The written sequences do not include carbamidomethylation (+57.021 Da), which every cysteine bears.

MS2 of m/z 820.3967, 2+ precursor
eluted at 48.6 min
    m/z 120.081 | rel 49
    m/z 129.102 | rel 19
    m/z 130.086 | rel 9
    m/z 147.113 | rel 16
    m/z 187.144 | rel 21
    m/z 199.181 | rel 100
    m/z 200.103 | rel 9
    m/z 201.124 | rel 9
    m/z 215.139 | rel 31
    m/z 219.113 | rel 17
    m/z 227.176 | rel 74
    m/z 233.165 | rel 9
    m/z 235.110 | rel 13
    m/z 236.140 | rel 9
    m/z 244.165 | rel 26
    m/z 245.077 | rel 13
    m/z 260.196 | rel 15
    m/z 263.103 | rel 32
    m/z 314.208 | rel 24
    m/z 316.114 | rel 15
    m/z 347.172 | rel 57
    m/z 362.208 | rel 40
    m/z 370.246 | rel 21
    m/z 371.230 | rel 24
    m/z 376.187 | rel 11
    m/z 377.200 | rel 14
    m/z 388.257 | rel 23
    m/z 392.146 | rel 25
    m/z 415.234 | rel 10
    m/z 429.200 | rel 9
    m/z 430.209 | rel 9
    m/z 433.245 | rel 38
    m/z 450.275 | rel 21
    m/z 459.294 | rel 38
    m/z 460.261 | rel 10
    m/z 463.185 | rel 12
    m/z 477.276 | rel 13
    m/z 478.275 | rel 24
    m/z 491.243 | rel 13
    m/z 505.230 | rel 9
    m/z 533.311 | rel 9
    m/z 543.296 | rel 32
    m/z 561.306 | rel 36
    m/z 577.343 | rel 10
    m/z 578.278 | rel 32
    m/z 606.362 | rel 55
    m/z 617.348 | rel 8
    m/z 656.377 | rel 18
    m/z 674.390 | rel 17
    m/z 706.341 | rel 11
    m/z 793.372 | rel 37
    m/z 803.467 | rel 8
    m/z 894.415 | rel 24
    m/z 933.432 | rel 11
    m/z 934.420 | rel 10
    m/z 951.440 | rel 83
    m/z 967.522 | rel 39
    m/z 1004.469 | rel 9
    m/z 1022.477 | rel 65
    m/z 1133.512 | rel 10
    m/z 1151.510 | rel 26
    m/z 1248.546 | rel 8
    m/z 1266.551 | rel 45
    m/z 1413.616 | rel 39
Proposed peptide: LLFDEAGTSQSNTEK [0.99]
Calculated monoisotopic mass: 1638.7737 Da; Share of listed intensity explained: 53%; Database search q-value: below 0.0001; Protein: Endonuclease G inhibitor, isoform A (EndoGI, Q9V3V9); Protein positions: 73-87; Species: Drosophila melanogaster; Neutral mass: 1638.779 Da
What each peak is:
    m/z 120.081 | rel 49 | annotation imm. F
    m/z 129.102 | rel 19 | annotation y1-H2O
    m/z 130.086 | rel 9 | annotation y1-NH3
    m/z 147.113 | rel 16 | annotation y1
    m/z 187.144 | rel 21 | annotation ?
    m/z 199.181 | rel 100 | annotation a2
    m/z 200.103 | rel 9 | annotation ?
    m/z 201.124 | rel 9 | annotation ?
    m/z 215.139 | rel 31 | annotation ?
    m/z 219.113 | rel 17 | annotation ?
    m/z 227.176 | rel 74 | annotation b2
    m/z 233.165 | rel 9 | annotation ?
    m/z 235.110 | rel 13 | annotation int. FD-CO
    m/z 236.140 | rel 9 | annotation ?
    m/z 244.165 | rel 26 | annotation ?
    m/z 245.077 | rel 13 | annotation int. DE
    m/z 260.196 | rel 15 | annotation ?
    m/z 263.103 | rel 32 | annotation int. FD
    m/z 314.208 | rel 24 | annotation ?
    m/z 316.114 | rel 15 | annotation int. DEA
    m/z 347.172 | rel 57 | annotation ?
    m/z 362.208 | rel 40 | annotation ?
    m/z 370.246 | rel 21 | annotation ?
    m/z 371.230 | rel 24 | annotation ?
    m/z 376.187 | rel 11 | annotation int. LFD
    m/z 377.200 | rel 14 | annotation y3
    m/z 388.257 | rel 23 | annotation ?
    m/z 392.146 | rel 25 | annotation int. FDE
    m/z 415.234 | rel 10 | annotation ?
    m/z 429.200 | rel 9 | annotation ?
    m/z 430.209 | rel 9 | annotation ?
    m/z 433.245 | rel 38 | annotation ?
    m/z 450.275 | rel 21 | annotation ?
    m/z 459.294 | rel 38 | annotation ?
    m/z 460.261 | rel 10 | annotation ?
    m/z 463.185 | rel 12 | annotation int. FDEA
    m/z 477.276 | rel 13 | annotation ?
    m/z 478.275 | rel 24 | annotation ?
    m/z 491.243 | rel 13 | annotation y4
    m/z 505.230 | rel 9 | annotation int. LFDE
    m/z 533.311 | rel 9 | annotation ?
    m/z 543.296 | rel 32 | annotation ?
    m/z 561.306 | rel 36 | annotation ?
    m/z 577.343 | rel 10 | annotation ?
    m/z 578.278 | rel 32 | annotation y5
    m/z 606.362 | rel 55 | annotation ?
    m/z 617.348 | rel 8 | annotation ?
    m/z 656.377 | rel 18 | annotation ?
    m/z 674.390 | rel 17 | annotation ?
    m/z 706.341 | rel 11 | annotation y6
    m/z 793.372 | rel 37 | annotation y7
    m/z 803.467 | rel 8 | annotation ?
    m/z 894.415 | rel 24 | annotation y8
    m/z 933.432 | rel 11 | annotation y9-H2O
    m/z 934.420 | rel 10 | annotation y9-NH3
    m/z 951.440 | rel 83 | annotation y9
    m/z 967.522 | rel 39 | annotation ?
    m/z 1004.469 | rel 9 | annotation y10-H2O
    m/z 1022.477 | rel 65 | annotation y10
    m/z 1133.512 | rel 10 | annotation y11-H2O
    m/z 1151.510 | rel 26 | annotation y11
    m/z 1248.546 | rel 8 | annotation y12-H2O
    m/z 1266.551 | rel 45 | annotation y12
    m/z 1413.616 | rel 39 | annotation y13

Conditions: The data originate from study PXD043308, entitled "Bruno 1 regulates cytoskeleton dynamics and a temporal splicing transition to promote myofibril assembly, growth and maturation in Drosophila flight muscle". Origin (species): Drosophila melanogaster. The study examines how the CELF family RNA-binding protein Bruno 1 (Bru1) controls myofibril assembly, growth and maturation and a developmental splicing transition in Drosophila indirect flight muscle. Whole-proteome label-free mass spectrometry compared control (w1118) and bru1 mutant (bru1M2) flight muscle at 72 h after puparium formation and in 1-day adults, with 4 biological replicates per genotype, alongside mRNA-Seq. The peptides result from digestion with trypsin. MS instrument: Q Exactive HF | fragmentation: HCD.